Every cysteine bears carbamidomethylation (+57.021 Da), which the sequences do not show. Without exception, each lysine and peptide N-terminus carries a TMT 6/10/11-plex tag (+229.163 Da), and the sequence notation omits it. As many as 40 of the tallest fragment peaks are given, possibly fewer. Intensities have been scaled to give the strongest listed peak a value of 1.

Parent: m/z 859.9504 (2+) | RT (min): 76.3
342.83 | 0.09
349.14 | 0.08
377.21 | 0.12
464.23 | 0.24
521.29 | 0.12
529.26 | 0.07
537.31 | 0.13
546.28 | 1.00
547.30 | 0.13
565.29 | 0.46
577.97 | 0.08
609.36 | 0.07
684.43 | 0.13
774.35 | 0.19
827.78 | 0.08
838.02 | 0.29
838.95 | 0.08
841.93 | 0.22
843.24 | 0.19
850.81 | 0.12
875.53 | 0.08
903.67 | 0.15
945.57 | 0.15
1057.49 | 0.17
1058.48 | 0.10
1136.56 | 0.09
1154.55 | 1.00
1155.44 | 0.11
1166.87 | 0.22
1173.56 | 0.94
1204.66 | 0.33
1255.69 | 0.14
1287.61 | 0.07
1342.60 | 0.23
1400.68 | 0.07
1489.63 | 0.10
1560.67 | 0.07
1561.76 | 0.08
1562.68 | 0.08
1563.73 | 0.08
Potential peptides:
- FSTPPGELDGGISGR, 99%
PTMs: only the fixed ones | Monoisotopic mass: 1717.8838 Da | Precursor error: +1.4 ppm | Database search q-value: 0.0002 | Protein match: BCL11 transcription factor A (BCL11A, Q9H165) | Taxon: Homo sapiens | Precursor neutral mass: 1717.886 Da | Order taken from the database: P5-E7, L8-D9, S13-R15
What each peak is:
  349.14 a1+
  377.21 b1+
  464.23 b2+
  537.31 a3+
  546.28 y6+
  565.29 b3+
  577.97 y12++
  774.35 y8+
  850.81 p-H2O++
  945.57 b7+
  1057.49 y11+
  1136.56 y12-H2O+
  1154.55 y12+
  1155.44 y12+ isotope
  1173.56 b9+
  1255.69 y13+
  1287.61 b11+
  1342.60 y14+
  1400.68 b12+

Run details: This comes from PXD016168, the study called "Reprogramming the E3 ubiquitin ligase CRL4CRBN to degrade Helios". Organism(s): Homo sapiens. Conditions of this sample: run type: fraction series; strain: Jurkat; material: cells; health: T-cell acute lymphoblastic leukemia cell line; time: 4 hours; tmt channels: vehicle (DMSO) x3, ALV1 1 µM, ALV2 1 µM; fraction: 4. Cleavage enzyme: trypsin. Instrument: Orbitrap Fusion Lumos, CID. Fragments were measured at unit resolution, so match them within 0.5 m/z.